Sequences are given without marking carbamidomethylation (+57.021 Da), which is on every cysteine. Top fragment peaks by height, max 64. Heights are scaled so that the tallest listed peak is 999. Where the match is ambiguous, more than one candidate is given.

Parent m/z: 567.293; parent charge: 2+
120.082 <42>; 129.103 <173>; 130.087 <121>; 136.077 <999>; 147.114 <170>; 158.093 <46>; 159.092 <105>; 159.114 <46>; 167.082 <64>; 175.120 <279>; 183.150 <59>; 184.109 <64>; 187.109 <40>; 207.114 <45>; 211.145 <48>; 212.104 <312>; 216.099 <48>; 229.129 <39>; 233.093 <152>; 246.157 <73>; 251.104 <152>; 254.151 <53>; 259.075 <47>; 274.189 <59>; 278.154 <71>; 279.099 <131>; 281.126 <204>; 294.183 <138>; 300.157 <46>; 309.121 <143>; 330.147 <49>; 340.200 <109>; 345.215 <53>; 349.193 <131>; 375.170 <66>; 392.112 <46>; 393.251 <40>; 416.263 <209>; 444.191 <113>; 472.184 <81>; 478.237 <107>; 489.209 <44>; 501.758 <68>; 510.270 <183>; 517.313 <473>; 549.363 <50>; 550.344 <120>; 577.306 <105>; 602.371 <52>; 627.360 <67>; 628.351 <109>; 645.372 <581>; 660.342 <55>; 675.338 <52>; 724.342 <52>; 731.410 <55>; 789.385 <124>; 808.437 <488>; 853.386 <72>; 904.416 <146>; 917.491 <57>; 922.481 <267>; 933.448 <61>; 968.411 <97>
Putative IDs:
1. GGPNYQTGLAR - 0.99
PTMs: none | Elemental formula: C48H76N16O16 | Bonds covered: 8 of 10 | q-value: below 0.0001 | Precursor neutral mass: 1132.571 Da | Residues the ladder does not order: G8-L9
Explained peaks:
y1: 175.12
y2: 246.16
y4: 416.26
y5: 517.31
y6: 645.37
y7: 808.44
y8: 922.48
y9++: 510.27
b3: 212.10
b5: 489.21
y1-NH3: 158.09
y2-NH3: 229.13
y6-H2O: 627.36
y6-NH3: 628.35
y9-NH3++: 501.76
b4-NH3: 309.12
b5-NH3: 472.18
a3: 184.11
int. PNY: 375.17
imm. Y: 136.08

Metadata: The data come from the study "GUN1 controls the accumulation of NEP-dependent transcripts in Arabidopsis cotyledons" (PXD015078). The sample comes from Arabidopsis thaliana. Experimental condition: strain: Col-0; genotype: wild type; material: seedlings (cotyledons); treatment: lincomycin; time: 6 days after sowing; extract: soluble protein fraction. Protein cleavage by trypsin. Data acquired on Q Exactive.